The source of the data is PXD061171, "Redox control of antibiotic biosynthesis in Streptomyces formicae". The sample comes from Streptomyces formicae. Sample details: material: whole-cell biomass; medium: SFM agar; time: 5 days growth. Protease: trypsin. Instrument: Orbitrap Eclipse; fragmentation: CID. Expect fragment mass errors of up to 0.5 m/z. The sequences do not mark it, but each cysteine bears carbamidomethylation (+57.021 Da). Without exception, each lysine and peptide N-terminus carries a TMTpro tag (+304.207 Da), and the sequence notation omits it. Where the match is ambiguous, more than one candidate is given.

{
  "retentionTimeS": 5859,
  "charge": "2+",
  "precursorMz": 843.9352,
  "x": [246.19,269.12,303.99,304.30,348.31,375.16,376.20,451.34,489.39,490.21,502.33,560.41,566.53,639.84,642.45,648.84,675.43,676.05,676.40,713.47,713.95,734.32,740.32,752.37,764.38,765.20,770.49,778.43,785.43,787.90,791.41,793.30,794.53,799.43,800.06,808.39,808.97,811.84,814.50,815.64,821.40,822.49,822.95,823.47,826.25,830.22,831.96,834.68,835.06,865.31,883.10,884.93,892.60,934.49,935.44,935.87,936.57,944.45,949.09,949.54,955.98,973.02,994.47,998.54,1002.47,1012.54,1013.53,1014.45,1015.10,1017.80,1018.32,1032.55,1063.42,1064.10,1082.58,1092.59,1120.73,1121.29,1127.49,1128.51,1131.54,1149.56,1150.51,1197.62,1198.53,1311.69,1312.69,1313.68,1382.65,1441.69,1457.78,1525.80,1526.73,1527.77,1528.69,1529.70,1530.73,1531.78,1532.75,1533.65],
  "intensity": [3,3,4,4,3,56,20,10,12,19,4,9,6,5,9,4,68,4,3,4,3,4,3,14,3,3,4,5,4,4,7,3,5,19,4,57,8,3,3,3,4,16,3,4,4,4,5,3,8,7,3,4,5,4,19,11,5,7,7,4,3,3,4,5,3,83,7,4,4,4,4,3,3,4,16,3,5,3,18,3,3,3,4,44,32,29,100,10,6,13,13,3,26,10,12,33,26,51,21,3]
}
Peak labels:
246.19 → y2
375.16 → y3
490.21 → y4
752.37 → y6
865.31 → y7
1012.54 → y8
1127.49 → y9
1198.53 → y10
1311.69 → y11
376.20 → b1
489.39 → b2
560.41 → b3
675.43 → b4
822.49 → b5
935.44 → b6
1082.58 → b7
1197.62 → b8
1312.69 → b9
1441.69 → b10
799.43 → b11^2
734.32 → y6-H2O
994.47 → y8-H2O
348.31 → a1
794.53 → a5
1013.53 → y8 M+1
1128.51 → y9 M+1
1313.68 → b9 M+1
Peptide call: ALADFLFDDERA - 0.99
Modifications: only the fixed ones; Monoisotopic mass: 1685.8585 Da; Error: -1.6 ppm; Share of listed intensity explained: 55%; Neutral mass: 1685.856 Da; Residues whose order the peaks leave open: none